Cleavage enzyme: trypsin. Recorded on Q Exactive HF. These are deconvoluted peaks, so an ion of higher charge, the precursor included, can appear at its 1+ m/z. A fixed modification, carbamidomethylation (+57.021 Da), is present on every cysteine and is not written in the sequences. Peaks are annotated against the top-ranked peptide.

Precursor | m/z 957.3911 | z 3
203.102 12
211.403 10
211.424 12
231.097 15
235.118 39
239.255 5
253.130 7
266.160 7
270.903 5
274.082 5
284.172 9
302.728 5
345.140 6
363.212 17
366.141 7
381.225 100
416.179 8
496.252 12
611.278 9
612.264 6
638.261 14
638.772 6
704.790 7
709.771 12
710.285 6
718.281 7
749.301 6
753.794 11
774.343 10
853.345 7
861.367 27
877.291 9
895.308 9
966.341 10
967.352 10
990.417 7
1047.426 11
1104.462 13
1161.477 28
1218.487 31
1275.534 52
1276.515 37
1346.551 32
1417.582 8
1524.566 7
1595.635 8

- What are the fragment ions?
  381.225 y3 | 1275.534 y13 | 235.118 int PH | 1346.551 y14 | 1218.487 y12 | 1161.477 y11 | 861.367 y7 | 363.212 y3-H2O | 231.097 b2 | 638.261 y13++ | 1104.462 y10 | 203.102 a2 | 496.252 y4 | 1047.426 y9 | 753.794 b19-H2O++ | 774.343 y6 | 611.278 y5 | 284.172 y2 | 1595.635 b20 | 416.179 b4 | 1417.582 y15 | 853.345 b8 | 718.281 b18-H2O++ | 266.160 y2-H2O | 990.417 y8 | 345.140 b3

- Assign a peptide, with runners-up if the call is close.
  TENAGDQHGGGGGGGGSGAAGGGGGESYDDPHK, confident